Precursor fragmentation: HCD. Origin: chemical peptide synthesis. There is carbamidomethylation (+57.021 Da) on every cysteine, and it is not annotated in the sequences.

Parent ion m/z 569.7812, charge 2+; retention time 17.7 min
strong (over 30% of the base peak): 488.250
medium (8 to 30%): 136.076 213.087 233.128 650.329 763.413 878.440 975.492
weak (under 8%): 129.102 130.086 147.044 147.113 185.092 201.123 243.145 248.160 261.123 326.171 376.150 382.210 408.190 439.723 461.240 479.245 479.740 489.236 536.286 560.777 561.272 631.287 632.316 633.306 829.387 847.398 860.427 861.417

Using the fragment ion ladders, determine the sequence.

Neutral mass 1137.548 Da (precursor m/z 569.7812, 2+).

y ions: C-terminus first, starting mass water plus a proton (19.018):
y1 147.113: +128.095 = K
y2 248.160: +101.047 = T
y3 408.190: +160.030 = C(+57.02)
y4 536.286: +128.096 = K
y5 650.329: +114.043 = N
y6 763.413: +113.084 = L/I
y7 878.440: +115.027 = D
y8 975.492: +97.052 = P
From the last y ion up to MH+: 163.06 = Y

The b-ion series, read from the N-terminus, with a start of 1.007 (one proton):
b2 261.123: +260.116 = a mass that would fit L/I + M(+15.99), or P + Y
b3 376.150: +115.027 = D
b4 489.236: +113.086 = L/I

It matches YPDINKCTK, which is 1137.549 Da by calculation. The masses do not tell L from I, so that choice is not read from the ladders.

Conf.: 99%
Marked peaks: 147.113 -> y1; 248.160 -> y2; 408.190 -> y3; 536.286 -> y4; 650.329 -> y5; 763.413 -> y6; 382.210 -> y6^2+; 878.440 -> y7; 439.723 -> y7^2+; 975.492 -> y8; 488.250 -> y8^2+; 261.123 -> b2; 376.150 -> b3; 489.236 -> b4; 129.102 -> y1-H2O; 130.086 -> y1-NH3; 632.316 -> y5-H2O; 633.306 -> y5-NH3; 860.427 -> y7-H2O; 861.417 -> y7-NH3; 479.245 -> y8-H2O^2+; 479.740 -> y8-NH3^2+; 233.128 -> a2; 461.240 -> a4; 560.777 -> p-H2O^2+; 561.272 -> p-NH3^2+; 185.092 -> int. PD-CO; 213.087 -> int. PD; 243.145 -> int. NK; 326.171 -> int. PDI; 136.076 -> Y immonium